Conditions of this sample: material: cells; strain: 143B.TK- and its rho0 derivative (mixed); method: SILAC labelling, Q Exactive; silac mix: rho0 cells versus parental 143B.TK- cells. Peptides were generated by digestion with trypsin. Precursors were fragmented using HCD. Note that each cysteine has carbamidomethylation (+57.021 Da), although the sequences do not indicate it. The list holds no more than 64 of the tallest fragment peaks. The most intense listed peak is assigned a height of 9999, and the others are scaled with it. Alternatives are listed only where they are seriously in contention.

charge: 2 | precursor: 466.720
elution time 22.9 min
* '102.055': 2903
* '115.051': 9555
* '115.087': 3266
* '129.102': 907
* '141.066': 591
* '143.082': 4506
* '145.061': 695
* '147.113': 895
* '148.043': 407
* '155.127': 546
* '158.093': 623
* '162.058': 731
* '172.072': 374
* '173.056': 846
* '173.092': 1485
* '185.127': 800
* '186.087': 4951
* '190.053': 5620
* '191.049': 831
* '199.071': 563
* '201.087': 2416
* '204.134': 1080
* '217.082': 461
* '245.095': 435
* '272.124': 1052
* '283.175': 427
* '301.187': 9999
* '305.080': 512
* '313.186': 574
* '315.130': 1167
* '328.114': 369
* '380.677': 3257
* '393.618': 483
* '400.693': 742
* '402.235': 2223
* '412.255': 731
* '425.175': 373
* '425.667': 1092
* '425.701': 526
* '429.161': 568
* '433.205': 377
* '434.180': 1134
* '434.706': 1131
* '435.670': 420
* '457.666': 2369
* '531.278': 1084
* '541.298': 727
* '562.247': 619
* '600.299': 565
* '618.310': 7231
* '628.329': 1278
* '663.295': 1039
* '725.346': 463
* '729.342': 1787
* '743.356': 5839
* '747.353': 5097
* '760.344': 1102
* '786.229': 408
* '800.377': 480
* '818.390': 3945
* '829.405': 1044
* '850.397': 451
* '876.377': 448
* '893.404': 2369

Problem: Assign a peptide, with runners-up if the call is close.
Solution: [Carbamyl]-AAESETPGK (firm)

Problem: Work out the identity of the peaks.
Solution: immonium E at 102.055 | b1 at 115.051 | y1-H2O at 129.102 | y1 at 147.113 | a2 at 158.093 | internal AE-CO at 173.092 | b2 at 186.087 | internal ES-H2O at 199.071 | internal AE at 201.087 | y2 at 204.134 | internal ES at 217.082 | y3-H2O at 283.175 | y3 at 301.187 | b3 at 315.130 | y8-H2O²⁺ at 400.693 | y4 at 402.235 | y5 at 531.278 | y6-H2O at 600.299 | y6 at 618.310 | y7-H2O at 729.342 | y7 at 747.353 | y8-H2O at 800.377 | y8 at 818.390

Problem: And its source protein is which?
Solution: Ribosomal L1 domain-containing protein 1 (RSL1D1, O76021), residues 418 to 426.

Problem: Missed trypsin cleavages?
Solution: No, none.

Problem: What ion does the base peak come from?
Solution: m/z 301.187 corresponds to y3, i.e. the last 3 residues (PGK), charge 1+.